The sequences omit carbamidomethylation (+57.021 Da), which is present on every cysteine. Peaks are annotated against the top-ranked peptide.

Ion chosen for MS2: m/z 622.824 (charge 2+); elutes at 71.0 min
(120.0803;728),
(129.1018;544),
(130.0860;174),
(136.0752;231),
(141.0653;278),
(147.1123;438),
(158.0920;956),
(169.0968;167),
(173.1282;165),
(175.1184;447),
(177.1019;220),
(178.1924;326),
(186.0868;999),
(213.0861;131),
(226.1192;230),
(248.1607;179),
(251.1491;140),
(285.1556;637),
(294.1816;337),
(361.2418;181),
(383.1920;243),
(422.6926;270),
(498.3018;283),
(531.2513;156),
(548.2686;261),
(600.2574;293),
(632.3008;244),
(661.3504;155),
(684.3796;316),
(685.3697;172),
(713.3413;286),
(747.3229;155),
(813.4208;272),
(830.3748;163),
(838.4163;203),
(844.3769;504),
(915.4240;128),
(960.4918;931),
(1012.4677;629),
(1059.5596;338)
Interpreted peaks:
- y1, 147.1123
- y2, 248.1607
- y3, 361.2418
- y4, 498.3018
- y5, 684.3796
- y6, 813.4208
- y7, 960.4918
- y8, 1059.5596
- b2, 186.0868
- b3, 285.1556
- y1-H2O, 129.1018
- y1-NH3, 130.0860
- a2, 158.0920
- int(HI), 251.1491
- int(FEWH), 600.2574
- imm(F), 120.0803
What it could be: {"NAVFEWHITK": "99%"}
Modifications: none
Monoisotopic mass: 1243.6350 Da
Explained intensity: 55%
Protein's organism: Homo sapiens

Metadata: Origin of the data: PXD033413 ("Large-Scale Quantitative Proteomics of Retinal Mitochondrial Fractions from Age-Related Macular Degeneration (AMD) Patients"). Material from Homo sapiens was analysed. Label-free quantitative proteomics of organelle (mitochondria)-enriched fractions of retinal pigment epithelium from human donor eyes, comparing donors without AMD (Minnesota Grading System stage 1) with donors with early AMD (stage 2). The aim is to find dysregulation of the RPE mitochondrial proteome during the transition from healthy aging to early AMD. Sample details: material: retinal pigment epithelium, organelle-enriched fraction; clinical group: no AMD (Minnesota Grading System stage 1). Enzymatic digestion was performed using trypsin. Instrument: Orbitrap Fusion Lumos.